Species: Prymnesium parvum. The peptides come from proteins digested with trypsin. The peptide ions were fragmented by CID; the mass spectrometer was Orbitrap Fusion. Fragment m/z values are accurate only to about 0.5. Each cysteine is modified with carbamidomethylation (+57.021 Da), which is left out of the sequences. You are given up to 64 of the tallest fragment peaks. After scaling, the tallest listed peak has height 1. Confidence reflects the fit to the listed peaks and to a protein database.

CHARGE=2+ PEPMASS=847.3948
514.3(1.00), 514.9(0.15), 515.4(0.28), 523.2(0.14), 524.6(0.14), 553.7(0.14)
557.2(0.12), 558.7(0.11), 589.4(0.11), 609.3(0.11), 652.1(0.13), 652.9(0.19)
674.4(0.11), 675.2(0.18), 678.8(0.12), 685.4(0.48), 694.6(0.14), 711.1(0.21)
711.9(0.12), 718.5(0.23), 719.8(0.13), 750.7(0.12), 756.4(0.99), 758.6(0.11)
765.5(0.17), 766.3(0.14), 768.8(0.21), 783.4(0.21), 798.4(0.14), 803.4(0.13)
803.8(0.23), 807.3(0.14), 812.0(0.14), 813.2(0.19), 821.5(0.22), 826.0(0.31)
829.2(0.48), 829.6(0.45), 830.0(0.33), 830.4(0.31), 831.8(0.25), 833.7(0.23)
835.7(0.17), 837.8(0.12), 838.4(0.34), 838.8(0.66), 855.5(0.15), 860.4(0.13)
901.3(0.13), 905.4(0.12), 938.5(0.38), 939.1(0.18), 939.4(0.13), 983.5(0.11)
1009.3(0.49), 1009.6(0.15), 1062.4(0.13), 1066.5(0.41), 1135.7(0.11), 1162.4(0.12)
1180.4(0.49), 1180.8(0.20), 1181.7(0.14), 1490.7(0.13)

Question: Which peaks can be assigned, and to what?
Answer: 514.3 y5+, 685.4 y7+, 756.4 y8+, 855.5 y9+, 983.5 y10+, 711.1 b6+, 938.5 b8+, 1009.3 b9+, 1066.5 b10+, 1180.4 b11+, 1490.7 b14+, 1162.4 b11-H2O+, 838.4 parent-H2O++, 711.9 b6+ isotope

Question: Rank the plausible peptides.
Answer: GTFM(ox)EEQVAGNPNVGK (secure, 99%)

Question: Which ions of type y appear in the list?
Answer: y5, y7, y8, y9 and y10.

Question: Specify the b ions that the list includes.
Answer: b6, b8, b9, b10, b11 and b14.

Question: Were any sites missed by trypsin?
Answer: No missed cleavages.

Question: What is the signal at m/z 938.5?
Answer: For m/z 938.5, the assignment is b8+: the first 8 residues (GTFMEEQV), charge 1+.